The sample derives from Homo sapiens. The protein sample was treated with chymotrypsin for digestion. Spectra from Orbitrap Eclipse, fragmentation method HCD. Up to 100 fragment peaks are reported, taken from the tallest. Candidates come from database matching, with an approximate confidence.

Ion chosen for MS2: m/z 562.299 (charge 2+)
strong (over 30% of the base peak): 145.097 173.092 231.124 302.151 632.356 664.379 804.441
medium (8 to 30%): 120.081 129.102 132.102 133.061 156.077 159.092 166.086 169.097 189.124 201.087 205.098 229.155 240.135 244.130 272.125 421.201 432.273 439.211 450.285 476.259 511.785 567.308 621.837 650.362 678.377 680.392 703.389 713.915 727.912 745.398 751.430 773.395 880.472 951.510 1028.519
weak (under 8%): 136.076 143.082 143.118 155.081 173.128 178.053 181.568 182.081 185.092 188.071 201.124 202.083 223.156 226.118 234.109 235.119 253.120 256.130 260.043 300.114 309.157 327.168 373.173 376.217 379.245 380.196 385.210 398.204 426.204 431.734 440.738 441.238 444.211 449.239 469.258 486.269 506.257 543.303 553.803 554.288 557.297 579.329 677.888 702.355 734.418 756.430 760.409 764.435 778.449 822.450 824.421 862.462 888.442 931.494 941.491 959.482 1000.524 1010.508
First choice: TAAEALKHPW, 99%
Mods: none; From protein: Calcium/calmodulin-dependent protein kinase type II subunit alpha (CAMK2A, Q9UQM7); Protein positions: 261-270; Organism: Homo sapiens; Precursor neutral mass: 1122.583 Da; Order not fixed by the main ion series: T1-A2
Explained peaks: {"302.15": "y2+", "173.09": "b2+", "145.10": "a2+", "804.44": "b8-H2O+", "951.51": "y8+", "244.13": "b3+", "751.43": "y6+", "439.21": "y3+", "201.09": "AE internal", "421.20": "y3-H2O+", "476.26": "y8++", "272.13": "AAE internal", "880.47": "y7+", "680.39": "y5+", "567.31": "y4+", "205.10": "y1+", "450.29": "ALKH internal", "159.09": "immonium W", "557.30": "b6+", "373.17": "b4+", "235.12": "HP internal", "426.20": "b5-H2O+", "385.21": "AEAL internal", "431.73": "y7-H2O++", "444.21": "b5+", "822.45": "b8+", "379.25": "LKH internal", "143.08": "AA internal", "862.46": "y7-H2O+", "376.22": "y6++", "226.12": "b3-H2O+", "440.74": "y7++", "155.08": "b2-H2O+"}